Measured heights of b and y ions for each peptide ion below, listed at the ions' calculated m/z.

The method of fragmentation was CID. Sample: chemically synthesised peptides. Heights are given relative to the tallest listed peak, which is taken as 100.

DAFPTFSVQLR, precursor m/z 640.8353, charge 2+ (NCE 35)
• 474.269 — 100 y8^2,
• 947.531 — 90 y8,
• 547.803 — 39 y9^2,
• 334.140 — 21 b3,
• 602.362 — 12 y5,
• 749.430 — 6 y6,
• 679.309 — 6 b6,
• 416.262 — 5 y3,
• 515.330 — 4 y4,
• 850.478 — 4 y7,
• 865.409 — 3 b8,
• 288.203 — 2 y2,
• 766.341 — 2 b7,
• 993.468 — 2 b9,
• 1106.552 — 2 b10,
• 532.240 — 1 b5,
• 431.193 — 1 b4,
• 187.071 — 1 b2,
• 1094.599 — 1 y9,
• 583.322 — 1 y10^2

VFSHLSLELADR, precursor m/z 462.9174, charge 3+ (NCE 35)
• 361.183 — 100 y3,
• 474.267 — 85 y4,
• 570.804 — 69 y10^2,
• 603.310 — 35 y5,
• 513.785 — 32 b9^2,
• 644.338 — 30 y11^2,
• 913.478 — 28 b8,
• 290.146 — 23 y2,
• 237.637 — 22 y4^2,
• 392.721 — 16 b7^2,
• 784.435 — 15 b7,
• 247.144 — 13 b2,
• 671.351 — 12 b6,
• 549.303 — 11 b10^2,
• 358.701 — 10 y6^2,
• 175.119 — 9 y1,
• 302.158 — 6 y5^2,
• 716.394 — 5 y6,
• 584.319 — 4 b5,
• 803.426 — 4 y7,
• 606.817 — 3 b11^2,
• 336.179 — 3 b6^2,
• 527.288 — 3 y9^2,
• 471.235 — 3 b4,
• 402.217 — 2 y7^2,
• 916.510 — 2 y8,
• 292.663 — 2 b5^2,
• 334.176 — 1 b3,
• 181.095 — 1 y3^2,
• 1026.562 — 1 b9,
• 457.243 — 1 b8^2,
• 236.121 — 1 b4^2,
• 1097.599 — 1 b10

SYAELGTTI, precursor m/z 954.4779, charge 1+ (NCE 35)
• 704.383 — 100 y7,
• 823.383 — 97 b8,
• 722.336 — 60 b7,
• 564.266 — 31 b5,
• 504.303 — 29 y5,
• 621.288 — 19 b6,
• 633.345 — 17 y6,
• 451.182 — 7 b4,
• 322.140 — 2 b3,
• 391.219 — 1 y4,
• 334.197 — 1 y3,
• 867.446 — 1 y8